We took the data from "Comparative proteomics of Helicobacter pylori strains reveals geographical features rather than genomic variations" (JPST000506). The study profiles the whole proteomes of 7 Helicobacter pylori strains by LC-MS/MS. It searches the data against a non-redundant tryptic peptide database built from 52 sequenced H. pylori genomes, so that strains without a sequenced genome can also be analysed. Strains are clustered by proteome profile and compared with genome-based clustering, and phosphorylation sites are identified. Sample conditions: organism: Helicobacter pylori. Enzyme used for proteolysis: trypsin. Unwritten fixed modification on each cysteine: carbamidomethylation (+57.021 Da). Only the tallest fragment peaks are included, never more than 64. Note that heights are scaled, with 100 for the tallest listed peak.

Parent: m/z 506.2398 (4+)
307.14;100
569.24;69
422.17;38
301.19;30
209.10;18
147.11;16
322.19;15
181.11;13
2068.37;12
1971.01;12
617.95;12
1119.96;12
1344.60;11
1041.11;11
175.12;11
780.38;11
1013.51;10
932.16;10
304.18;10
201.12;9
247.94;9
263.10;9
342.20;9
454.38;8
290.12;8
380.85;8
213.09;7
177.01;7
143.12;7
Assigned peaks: y1 +K at 147.11, y2 +C at 307.14, y3 +D at 422.17, y4 +F at 569.24, b2 +HA at 209.10, b3 +I at 322.19, b7 at 780.38, y2-17 at 290.12, b3-18 at 304.18, a2 at 181.11, FD internal at 263.10
Suggested sequence: HAIICNAHEFFLFDCK
Assignment confidence: about even
Other possibilities: HAIICNAHEFFIFDCK, less likely
Mass alone cannot separate the I and L versions.